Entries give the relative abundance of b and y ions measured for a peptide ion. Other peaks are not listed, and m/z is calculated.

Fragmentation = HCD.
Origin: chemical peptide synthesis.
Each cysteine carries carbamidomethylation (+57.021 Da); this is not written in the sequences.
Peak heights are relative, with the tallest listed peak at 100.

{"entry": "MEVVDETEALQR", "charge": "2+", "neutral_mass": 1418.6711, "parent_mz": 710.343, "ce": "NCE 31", "MZ": [175.119, 261.090, 303.178, 360.159, 416.262, 459.227, 487.299, 574.254, 580.301, 616.341, 703.297, 717.389, 846.432, 961.458, 1060.527, 1159.595, 1288.638], "intensity": [7, 100, 5, 43, 4, 2, 12, 2, 1, 10, 1, 23, 28, 79, 63, 31, 5], "assignment": ["y(1)", "b(2)", "y(2)", "b(3)", "y(3)", "b(4)", "y(4)", "b(5)", "y(10)(2+)", "y(5)", "b(6)", "y(6)", "y(7)", "y(8)", "y(9)", "y(10)", "y(11)"]}

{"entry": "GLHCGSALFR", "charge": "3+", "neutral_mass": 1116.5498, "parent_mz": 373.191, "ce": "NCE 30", "MZ": [171.113, 175.119, 218.139, 308.172, 322.187, 435.271, 468.202, 506.309, 525.224, 593.341, 612.256, 683.293], "intensity": [3, 36, 7, 13, 100, 79, 4, 34, 5, 5, 11, 11], "assignment": ["b(2)", "y(1)", "y(3)(2+)", "b(3)", "y(2)", "y(3)", "b(4)", "y(4)", "b(5)", "y(5)", "b(6)", "b(7)"]}

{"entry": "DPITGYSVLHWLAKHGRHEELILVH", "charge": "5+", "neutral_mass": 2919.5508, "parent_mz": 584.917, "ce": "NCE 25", "MZ": [156.077, 213.087, 326.171, 427.219, 447.246, 513.623, 601.836, 613.344, 659.031, 670.365, 696.725, 727.377, 729.748, 758.759, 769.931, 791.425, 813.113, 826.473, 832.120, 865.803], "intensity": [100, 88, 83, 49, 70, 10, 14, 24, 38, 33, 43, 11, 27, 72, 14, 11, 21, 13, 53, 27], "assignment": ["y(1)", "b(2)", "b(3)", "b(4)", "y(11)(3+)", "y(13)(3+)", "y(10)(2+)", "y(15)(3+)", "y(16)(3+)", "y(11)(2+)", "y(17)(3+)", "b(13)(2+)", "y(18)(3+)", "y(19)(3+)", "y(13)(2+)", "b(14)(2+)", "y(20)(3+)", "y(14)(2+)", "y(21)(3+)", "y(22)(3+)"]}

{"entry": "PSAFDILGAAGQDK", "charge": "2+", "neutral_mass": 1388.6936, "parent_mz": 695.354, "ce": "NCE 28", "MZ": [147.113, 185.092, 256.129, 262.140, 390.198, 403.198, 447.220, 518.225, 589.294, 603.312, 631.309, 646.315, 744.393, 759.400, 801.414, 872.484, 987.511, 1134.579, 1205.616, 1243.595, 1292.648], "intensity": [13, 32, 37, 9, 2, 17, 25, 55, 14, 12, 26, 100, 23, 75, 4, 41, 51, 35, 32, 3, 34], "assignment": ["y(1)", "b(2)", "b(3)", "y(2)", "y(3)", "b(4)", "y(4)", "b(5)", "y(6)", "y(12)(2+)", "b(6)", "y(7)", "b(7)", "y(8)", "b(8)", "y(9)", "y(10)", "y(11)", "y(12)", "b(13)", "y(13)"]}

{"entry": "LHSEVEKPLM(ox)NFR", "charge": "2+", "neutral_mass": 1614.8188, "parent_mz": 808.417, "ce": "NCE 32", "MZ": [175.119, 251.150, 322.187, 338.182, 436.230, 461.252, 467.225, 566.293, 583.266, 639.829, 683.345, 695.336, 696.350, 751.875, 793.403, 823.431, 921.497, 1050.540, 1149.609, 1278.651, 1365.683], "intensity": [8, 100, 3, 19, 3, 2, 19, 16, 4, 1, 24, 15, 5, 29, 44, 9, 16, 21, 12, 11, 36], "assignment": ["y(1)", "b(2)", "y(2)", "b(3)", "y(3)", "y(7)(2+)", "b(4)", "b(5)", "y(4)", "y(10)(2+)", "y(11)(2+)", "b(6)", "y(5)", "y(12)(2+)", "y(6)", "b(7)", "y(7)", "y(8)", "y(9)", "y(10)", "y(11)"]}

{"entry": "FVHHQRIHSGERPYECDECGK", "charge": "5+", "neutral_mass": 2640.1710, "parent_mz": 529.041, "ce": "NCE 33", "MZ": [147.113, 204.134, 247.144, 352.526, 364.165, 384.203, 403.214, 493.208, 528.286, 582.297, 608.234, 625.312, 678.655, 707.646, 716.998, 750.298, 753.332, 760.012, 768.265, 793.814], "intensity": [28, 48, 13, 13, 86, 30, 8, 50, 25, 20, 44, 100, 14, 35, 35, 13, 65, 17, 15, 16], "assignment": ["y(1)", "y(2)", "b(2)", "b(8)(3+)", "y(3)", "b(3)", "b(6)(2+)", "y(4)", "b(8)(2+)", "b(14)(3+)", "y(5)", "b(15)(3+)", "b(16)(3+)", "y(17)(3+)", "b(17)(3+)", "y(12)(2+)", "y(18)(3+)", "b(18)(3+)", "y(6)", "y(13)(2+)"]}

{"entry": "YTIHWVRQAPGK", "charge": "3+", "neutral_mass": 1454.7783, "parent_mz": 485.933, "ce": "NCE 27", "MZ": [147.113, 204.134, 265.118, 301.187, 378.230, 471.269, 478.759, 500.283, 515.261, 539.799, 542.788, 578.307, 596.341, 626.833, 646.865, 655.344, 701.341, 755.452, 941.532], "intensity": [8, 3, 24, 16, 8, 37, 3, 2, 4, 99, 3, 18, 100, 2, 78, 22, 3, 9, 18], "assignment": ["y(1)", "y(2)", "b(2)", "y(3)", "y(7)(2+)", "y(8)(2+)", "b(7)(2+)", "y(5)", "b(4)", "y(9)(2+)", "b(8)(2+)", "b(9)(2+)", "y(10)(2+)", "b(10)(2+)", "y(11)(2+)", "b(11)(2+)", "b(5)", "y(7)", "y(8)"]}

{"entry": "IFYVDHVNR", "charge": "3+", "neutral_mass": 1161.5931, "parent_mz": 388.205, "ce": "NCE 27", "MZ": [175.119, 261.160, 263.148, 289.162, 320.662, 370.196, 388.230, 451.728, 525.289, 640.316, 739.385, 902.448], "intensity": [10, 10, 28, 15, 36, 44, 31, 83, 77, 100, 63, 9], "assignment": ["y(1)", "b(2)", "y(4)(2+)", "y(2)", "y(5)(2+)", "y(6)(2+)", "y(3)", "y(7)(2+)", "y(4)", "y(5)", "y(6)", "y(7)"]}

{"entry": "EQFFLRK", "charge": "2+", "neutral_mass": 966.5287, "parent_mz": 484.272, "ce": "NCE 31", "MZ": [147.113, 258.108, 282.187, 303.214, 355.721, 405.177, 416.298, 419.750, 563.366, 710.435, 838.493], "intensity": [6, 20, 3, 18, 18, 2, 35, 5, 63, 100, 3], "assignment": ["y(1)", "b(2)", "y(4)(2+)", "y(2)", "y(5)(2+)", "b(3)", "y(3)", "y(6)(2+)", "y(4)", "y(5)", "y(6)"]}

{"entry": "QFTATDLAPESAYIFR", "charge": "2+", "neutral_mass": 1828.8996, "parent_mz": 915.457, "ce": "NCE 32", "MZ": [175.119, 276.134, 322.187, 377.182, 435.271, 448.219, 491.753, 527.272, 549.267, 598.335, 664.294, 669.372, 756.404, 777.378, 848.415, 885.446, 982.499, 1053.536, 1166.620, 1281.647, 1382.695, 1453.732, 1554.780, 1701.848], "intensity": [6, 15, 5, 10, 3, 2, 2, 1, 1, 4, 2, 3, 12, 2, 1, 3, 100, 44, 22, 18, 17, 9, 12, 1], "assignment": ["y(1)", "b(2)", "y(2)", "b(3)", "y(3)", "b(4)", "y(8)(2+)", "y(9)(2+)", "b(5)", "y(4)", "b(6)", "y(5)", "y(6)", "b(7)", "b(8)", "y(7)", "y(8)", "y(9)", "y(10)", "y(11)", "y(12)", "y(13)", "y(14)", "y(15)"]}

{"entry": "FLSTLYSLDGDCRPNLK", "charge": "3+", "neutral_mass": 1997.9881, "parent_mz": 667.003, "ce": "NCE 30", "MZ": [147.113, 260.197, 261.160, 348.192, 394.216, 471.293, 480.240, 537.753, 594.296, 637.812, 719.343, 775.885, 787.424, 813.385, 826.409, 869.925, 926.467, 959.473, 1074.500, 1187.584, 1274.616, 1437.679], "intensity": [17, 4, 48, 7, 5, 9, 9, 7, 17, 31, 66, 35, 28, 4, 21, 100, 14, 23, 19, 11, 16, 5], "assignment": ["y(1)", "y(2)", "b(2)", "b(3)", "y(6)(2+)", "y(4)", "y(8)(2+)", "y(9)(2+)", "y(10)(2+)", "y(11)(2+)", "y(12)(2+)", "y(13)(2+)", "y(6)", "b(14)(2+)", "y(14)(2+)", "y(15)(2+)", "y(16)(2+)", "y(8)", "y(9)", "y(10)", "y(11)", "y(12)"]}

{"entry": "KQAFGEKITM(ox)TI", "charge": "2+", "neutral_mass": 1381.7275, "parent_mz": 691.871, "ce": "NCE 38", "MZ": [132.102, 233.150, 257.161, 328.198, 380.185, 475.266, 481.233, 532.288, 594.317, 661.330, 722.412, 789.425, 902.509, 908.476, 1003.557, 1055.544, 1126.581], "intensity": [33, 100, 91, 68, 24, 37, 23, 19, 22, 98, 34, 79, 32, 22, 19, 17, 37], "assignment": ["y(1)", "y(2)", "b(2)", "b(3)", "y(3)", "b(4)", "y(4)", "b(5)", "y(5)", "b(6)", "y(6)", "b(7)", "b(8)", "y(8)", "b(9)", "y(9)", "y(10)"]}

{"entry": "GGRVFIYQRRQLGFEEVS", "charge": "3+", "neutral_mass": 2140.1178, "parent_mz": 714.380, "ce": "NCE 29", "MZ": [106.050, 115.050, 205.118, 271.151, 370.220, 397.221, 517.288, 539.301, 610.823, 617.352, 630.372, 681.381, 756.384, 812.926, 886.460, 904.489, 921.494, 935.994, 969.011, 1018.545, 1064.537], "intensity": [39, 9, 50, 55, 11, 12, 13, 26, 12, 43, 18, 20, 14, 18, 62, 32, 10, 100, 40, 9, 12], "assignment": ["y(1)", "b(2)", "y(2)", "b(3)", "b(4)", "b(7)(2+)", "b(5)", "b(9)(2+)", "y(10)(2+)", "b(10)(2+)", "b(6)", "b(11)(2+)", "y(12)(2+)", "y(13)(2+)", "y(14)(2+)", "b(15)(2+)", "b(8)", "y(15)(2+)", "b(16)(2+)", "b(17)(2+)", "y(9)"]}